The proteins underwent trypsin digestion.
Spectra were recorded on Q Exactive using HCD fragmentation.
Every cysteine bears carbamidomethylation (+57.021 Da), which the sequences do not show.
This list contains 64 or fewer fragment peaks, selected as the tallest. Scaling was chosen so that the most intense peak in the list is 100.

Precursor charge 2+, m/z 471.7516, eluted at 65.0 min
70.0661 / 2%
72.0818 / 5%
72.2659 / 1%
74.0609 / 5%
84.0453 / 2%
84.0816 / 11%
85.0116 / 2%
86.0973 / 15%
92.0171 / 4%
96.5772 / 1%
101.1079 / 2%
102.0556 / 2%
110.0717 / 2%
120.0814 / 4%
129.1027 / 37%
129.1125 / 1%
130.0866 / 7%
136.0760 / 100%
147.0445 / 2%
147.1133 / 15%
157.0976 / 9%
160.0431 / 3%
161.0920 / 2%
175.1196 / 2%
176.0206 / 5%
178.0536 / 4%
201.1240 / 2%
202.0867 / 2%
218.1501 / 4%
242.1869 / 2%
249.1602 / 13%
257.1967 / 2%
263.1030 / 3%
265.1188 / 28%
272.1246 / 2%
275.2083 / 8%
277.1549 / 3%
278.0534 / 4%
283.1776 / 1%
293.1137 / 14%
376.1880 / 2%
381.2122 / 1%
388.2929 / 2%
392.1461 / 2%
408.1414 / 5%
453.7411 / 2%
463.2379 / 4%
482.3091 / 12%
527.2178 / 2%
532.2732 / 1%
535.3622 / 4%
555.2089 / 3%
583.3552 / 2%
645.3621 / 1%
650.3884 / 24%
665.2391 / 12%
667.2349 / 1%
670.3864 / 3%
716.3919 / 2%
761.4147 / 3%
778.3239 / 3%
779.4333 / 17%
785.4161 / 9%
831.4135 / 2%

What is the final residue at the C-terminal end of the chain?
Lysine, i.e. K.

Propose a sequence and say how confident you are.
YEDFIKK
Posterior probability: 99%

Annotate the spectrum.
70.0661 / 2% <n/a>
72.0818 / 5% <n/a>
72.2659 / 1% <n/a>
74.0609 / 5% <n/a>
84.0453 / 2% <immonium E-18>
84.0816 / 11% <immonium K-17>
85.0116 / 2% <n/a>
86.0973 / 15% <immonium L/I>
92.0171 / 4% <n/a>
96.5772 / 1% <n/a>
101.1079 / 2% <immonium K>
102.0556 / 2% <immonium E>
110.0717 / 2% <n/a>
120.0814 / 4% <immonium F>
129.1027 / 37% <y1-18>
129.1125 / 1% <n/a>
130.0866 / 7% <y1-17>
136.0760 / 100% <immonium Y>
147.0445 / 2% <n/a>
147.1133 / 15% <y1>
157.0976 / 9% <n/a>
160.0431 / 3% <n/a>
161.0920 / 2% <n/a>
175.1196 / 2% <n/a>
176.0206 / 5% <n/a>
178.0536 / 4% <n/a>
201.1240 / 2% <n/a>
202.0867 / 2% <n/a>
218.1501 / 4% <n/a>
242.1869 / 2% <int(IK)>
249.1602 / 13% <n/a>
257.1967 / 2% <y2-18>
263.1030 / 3% <int(DF)>
265.1188 / 28% <a2>
272.1246 / 2% <n/a>
275.2083 / 8% <y2>
277.1549 / 3% <n/a>
278.0534 / 4% <n/a>
283.1776 / 1% <n/a>
293.1137 / 14% <b2>
376.1880 / 2% <int(DFI)>
381.2122 / 1% <y6-18^2+>
388.2929 / 2% <y3>
392.1461 / 2% <int(EDF)>
408.1414 / 5% <b3>
453.7411 / 2% <n/a>
463.2379 / 4% <parent-17^2+>
482.3091 / 12% <n/a>
527.2178 / 2% <a4>
532.2732 / 1% <n/a>
535.3622 / 4% <y4>
555.2089 / 3% <b4>
583.3552 / 2% <n/a>
645.3621 / 1% <n/a>
650.3884 / 24% <y5>
665.2391 / 12% <n/a>
667.2349 / 1% <n/a>
670.3864 / 3% <n/a>
716.3919 / 2% <n/a>
761.4147 / 3% <y6-18>
778.3239 / 3% <n/a>
779.4333 / 17% <y6>
785.4161 / 9% <n/a>
831.4135 / 2% <n/a>

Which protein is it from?
Myosin, essential light chain (mlc-3, P53014), residues 137 to 143.